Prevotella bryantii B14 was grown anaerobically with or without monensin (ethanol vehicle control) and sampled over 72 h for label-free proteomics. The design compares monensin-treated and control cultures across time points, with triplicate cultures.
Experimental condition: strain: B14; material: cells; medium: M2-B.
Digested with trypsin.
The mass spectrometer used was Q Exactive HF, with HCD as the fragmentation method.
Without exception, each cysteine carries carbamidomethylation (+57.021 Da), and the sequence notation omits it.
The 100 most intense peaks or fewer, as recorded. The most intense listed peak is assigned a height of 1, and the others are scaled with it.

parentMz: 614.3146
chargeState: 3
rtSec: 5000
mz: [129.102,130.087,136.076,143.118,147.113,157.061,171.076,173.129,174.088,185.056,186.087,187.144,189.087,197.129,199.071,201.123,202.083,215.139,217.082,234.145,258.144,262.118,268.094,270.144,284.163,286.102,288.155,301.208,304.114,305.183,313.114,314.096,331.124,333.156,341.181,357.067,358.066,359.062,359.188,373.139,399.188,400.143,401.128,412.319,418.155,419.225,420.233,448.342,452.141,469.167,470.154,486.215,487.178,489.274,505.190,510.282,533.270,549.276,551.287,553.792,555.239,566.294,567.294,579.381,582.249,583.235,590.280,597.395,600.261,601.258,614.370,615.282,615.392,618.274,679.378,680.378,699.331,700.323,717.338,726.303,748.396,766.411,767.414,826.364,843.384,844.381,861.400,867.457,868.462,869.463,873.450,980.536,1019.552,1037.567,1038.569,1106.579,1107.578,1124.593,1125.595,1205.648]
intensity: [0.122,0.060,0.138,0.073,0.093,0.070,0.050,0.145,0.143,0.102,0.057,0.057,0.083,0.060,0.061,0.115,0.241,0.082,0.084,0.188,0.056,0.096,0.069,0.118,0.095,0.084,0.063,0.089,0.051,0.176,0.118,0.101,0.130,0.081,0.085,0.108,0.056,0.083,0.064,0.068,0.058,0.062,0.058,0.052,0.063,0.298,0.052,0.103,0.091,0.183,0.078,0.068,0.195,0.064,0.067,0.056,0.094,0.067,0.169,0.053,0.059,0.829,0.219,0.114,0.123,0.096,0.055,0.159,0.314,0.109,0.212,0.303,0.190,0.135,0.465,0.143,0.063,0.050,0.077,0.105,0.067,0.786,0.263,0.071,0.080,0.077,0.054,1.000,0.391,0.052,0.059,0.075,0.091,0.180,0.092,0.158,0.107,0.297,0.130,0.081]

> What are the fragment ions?
y8 867.457
y5 566.294
y7 766.411
y6 679.378
y8 M+1 868.462
b6-H2O 600.261
y4 419.225
y11 1124.593
y7 M+1 767.414
b2 202.083
y5 M+1 567.294
b5-H2O 487.178
y2 234.145
y10 1037.567
y3 305.183
y11-H2O 1106.579
int(SI-CO) 173.129
a2 174.088
y6 M+1 680.378
b6 618.274
y11 M+1 1125.595
b3 331.124
y1-H2O 129.102
b3-H2O 313.114
int(SI) 201.123
y11-H2O M+1 1107.578
b2-NH3 185.056
b3-NH3 314.096
int(FN) 262.118
y1 147.113
y10 M+1 1038.569
y10-H2O 1019.552
int(SES-H2O) 286.102
int(SE) 217.082
int(TS) 189.087
int(LT) 215.139
int(FNA) 333.156
y12-H2O 1205.648
b9-H2O 843.384
b7 717.338
b9-H2O M+1 844.381
y9 980.536
y7-H2O 748.396
b5 505.190
b7-H2O 699.331
b4 418.155
y3-NH3 288.155
b4-H2O 400.143
int(SE-H2O) 199.071
y1-NH3 130.087
int(LT-H2O) 197.129
b4-NH3 401.128
int(NA) 186.087
int(LT-CO) 187.144
int(SGL) 258.144
y10-H2O^2 510.282
a6 590.280
b9 861.400
y11-H2O^2 553.792
y8 M+2 869.463
y4 M+1 420.233
int(SES) 304.114
int(TS-H2O) 171.076
b7-NH3 700.323

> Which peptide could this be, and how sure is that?
NSESSIVSGLTSIFNASK [confident, 99%]